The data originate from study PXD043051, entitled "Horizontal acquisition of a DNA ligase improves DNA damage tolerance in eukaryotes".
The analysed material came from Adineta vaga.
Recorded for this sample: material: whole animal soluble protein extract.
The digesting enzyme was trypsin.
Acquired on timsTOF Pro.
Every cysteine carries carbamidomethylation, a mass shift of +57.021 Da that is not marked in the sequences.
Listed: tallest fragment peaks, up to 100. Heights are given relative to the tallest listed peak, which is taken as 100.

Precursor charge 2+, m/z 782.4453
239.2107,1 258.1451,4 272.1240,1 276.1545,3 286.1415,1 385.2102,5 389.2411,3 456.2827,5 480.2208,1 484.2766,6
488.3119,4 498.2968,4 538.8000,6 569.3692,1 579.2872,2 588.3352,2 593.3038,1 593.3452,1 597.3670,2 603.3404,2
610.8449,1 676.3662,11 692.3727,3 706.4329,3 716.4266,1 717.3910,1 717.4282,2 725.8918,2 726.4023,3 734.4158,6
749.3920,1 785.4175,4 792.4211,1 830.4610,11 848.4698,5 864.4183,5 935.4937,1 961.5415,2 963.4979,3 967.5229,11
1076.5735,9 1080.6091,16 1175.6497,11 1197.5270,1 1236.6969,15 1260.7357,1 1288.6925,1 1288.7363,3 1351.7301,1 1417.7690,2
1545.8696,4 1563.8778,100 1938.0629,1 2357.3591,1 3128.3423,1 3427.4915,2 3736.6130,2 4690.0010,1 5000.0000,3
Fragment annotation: 276.1545 = y2+ +EK, 389.2411 = y3+ +I, 488.3119 = y4+ +V, 603.3404 = y5+ +D, 716.4266 = y6+ +I, 830.4610 = y7+ +N, 967.5229 = y8+ +H, 1080.6091 = y9+ +L, 1236.6969 = y11+ +GV, 1351.7301 = y12+ +D, 676.3662 = y12++, 725.8918 = y13++ +V, 385.2102 = b4+, 484.2766 = b5+ +V, 597.3670 = b6+ +L, 734.4158 = b7+ +H, 848.4698 = b8+ +N, 961.5415 = b9+ +I, 1076.5735 = b10+ +D, 538.8000 = b10++, 1175.6497 = b11+ +V, 588.3352 = b11++, 1288.7363 = b12+ +I, 1417.7690 = b13+ +E, 258.1451 = y2-H2O+, 717.3910 = y13-NH3++, 456.2827 = a5+, 569.3692 = a6+, 1260.7357 = a12+, 1563.8778 = parent+, 272.1240 = internal VDG, 480.2208 = internal HNID
Candidates: {"LVDGVLHNIDVIEK": "firm"}
Mods: none; Chemical formula: C70H118N18O22; Theoretical neutral mass: 1562.8668 Da; Precursor mass error: +5.9 ppm; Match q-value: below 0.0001; Measured neutral mass: 1562.876 Da; Residues whose order the peaks leave open: none